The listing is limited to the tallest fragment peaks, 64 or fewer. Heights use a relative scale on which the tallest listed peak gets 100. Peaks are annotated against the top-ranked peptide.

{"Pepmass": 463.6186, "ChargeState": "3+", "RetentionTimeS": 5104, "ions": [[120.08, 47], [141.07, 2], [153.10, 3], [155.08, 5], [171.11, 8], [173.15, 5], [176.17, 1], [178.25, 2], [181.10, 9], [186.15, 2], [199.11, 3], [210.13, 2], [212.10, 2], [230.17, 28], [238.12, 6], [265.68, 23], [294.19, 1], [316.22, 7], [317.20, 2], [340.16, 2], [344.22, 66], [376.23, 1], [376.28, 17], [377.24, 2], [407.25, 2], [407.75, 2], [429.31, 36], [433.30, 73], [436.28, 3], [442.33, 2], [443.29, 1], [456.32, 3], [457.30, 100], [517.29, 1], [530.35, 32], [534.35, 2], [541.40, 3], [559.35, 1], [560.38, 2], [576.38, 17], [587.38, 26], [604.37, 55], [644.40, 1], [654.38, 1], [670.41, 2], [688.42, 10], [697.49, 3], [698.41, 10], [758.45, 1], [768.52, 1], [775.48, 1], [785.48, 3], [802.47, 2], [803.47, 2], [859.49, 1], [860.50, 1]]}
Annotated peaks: y1 = 376.28; y2 = 433.30; y3 = 530.35; y3(2+) = 265.68; y4 = 587.38; y4(2+) = 294.19; y5 = 688.42; y6 = 785.48; b1 = 344.22; b2 = 457.30; b3 = 604.37; b5 = 802.47; b6 = 859.49; y5-18 = 670.41; a1 = 316.22; a2 = 429.31; a3 = 576.38; int GP = 155.08; int PT-28 = 171.11; int PT-18 = 181.10; int PT = 199.11; int GPG = 212.10; immonium F = 120.08; tag ion = 230.17; b6+i = 860.50
Suggested sequence: (+229.16)-NLFPTGPGK(+229.16)
Confidence: 0.99
Mods: a TMT 6/10/11-plex tag on the N-terminus and a TMT 6/10/11-plex tag on K9
Calculated monoisotopic mass: 1387.8229 Da
Precursor mass error: +7.9 ppm
Intensity explained: 89%
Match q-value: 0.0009
Source protein: Sulfur relay protein, TusE/DsrC/DsvC family (Dhaf_0261, B8G0R0)
Protein positions: 82-90
Cleavage: one end was not made by the enzyme
Order not fixed by the main ion series: none

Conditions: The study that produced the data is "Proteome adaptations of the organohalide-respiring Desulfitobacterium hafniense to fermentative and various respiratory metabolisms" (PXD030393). Organism(s): Desulfitobacterium hafniense DCB-2. Conditions of this sample: strain: DCB-2; material: cells; extract: OFF-Gel peptide fraction; fraction: 12. Digestion enzyme: trypsin. MS/MS on Orbitrap Fusion Lumos, fragmentation by HCD.